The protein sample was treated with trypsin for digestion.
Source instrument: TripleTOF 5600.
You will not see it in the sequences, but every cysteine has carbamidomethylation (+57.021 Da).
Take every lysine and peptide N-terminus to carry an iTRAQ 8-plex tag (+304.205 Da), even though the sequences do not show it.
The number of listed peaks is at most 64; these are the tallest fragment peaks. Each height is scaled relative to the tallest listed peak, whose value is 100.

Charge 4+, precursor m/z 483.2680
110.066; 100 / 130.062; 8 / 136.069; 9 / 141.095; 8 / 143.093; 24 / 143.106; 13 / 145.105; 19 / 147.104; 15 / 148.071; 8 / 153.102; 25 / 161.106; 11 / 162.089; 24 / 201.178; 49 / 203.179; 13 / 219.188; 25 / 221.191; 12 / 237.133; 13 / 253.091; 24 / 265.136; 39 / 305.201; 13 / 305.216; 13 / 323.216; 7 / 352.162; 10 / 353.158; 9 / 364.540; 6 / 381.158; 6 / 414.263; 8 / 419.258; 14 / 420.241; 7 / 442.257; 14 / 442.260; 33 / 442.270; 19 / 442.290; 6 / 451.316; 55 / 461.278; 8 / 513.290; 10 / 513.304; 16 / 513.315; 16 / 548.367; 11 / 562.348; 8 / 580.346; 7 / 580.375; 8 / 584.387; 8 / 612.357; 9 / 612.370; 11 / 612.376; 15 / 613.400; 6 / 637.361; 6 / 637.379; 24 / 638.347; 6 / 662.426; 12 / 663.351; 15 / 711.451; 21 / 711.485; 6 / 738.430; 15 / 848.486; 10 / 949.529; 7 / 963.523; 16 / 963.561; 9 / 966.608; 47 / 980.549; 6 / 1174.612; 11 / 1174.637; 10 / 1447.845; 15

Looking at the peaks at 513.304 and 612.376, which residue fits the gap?
The peaks are 99.072 apart, matching valine (V) with residue mass 99.068.

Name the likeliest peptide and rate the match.
HAVVHDQTTGEK
Certainty: 0.99

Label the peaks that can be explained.
352.16 [internal VHD], 420.24 [y5^2+], 442.27 [b1], 451.32 [y1], 513.30 [b2], 562.35 [y2-H2O], 584.39 [a3], 612.38 [b3], 637.38 [y3], 638.35 [b9-H2O^2+], 711.45 [b4], 738.43 [y4], 949.53 [y6-H2O], 963.52 [b6], 1174.64 [b8-H2O]

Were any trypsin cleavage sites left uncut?
No, none.

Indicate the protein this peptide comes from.
2-oxoglutarate dehydrogenase, mitochondrial (Ahy_A04g017206, A0A445DAD3), residues 681 to 692.

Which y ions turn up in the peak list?
y1, y3, y4 and y5.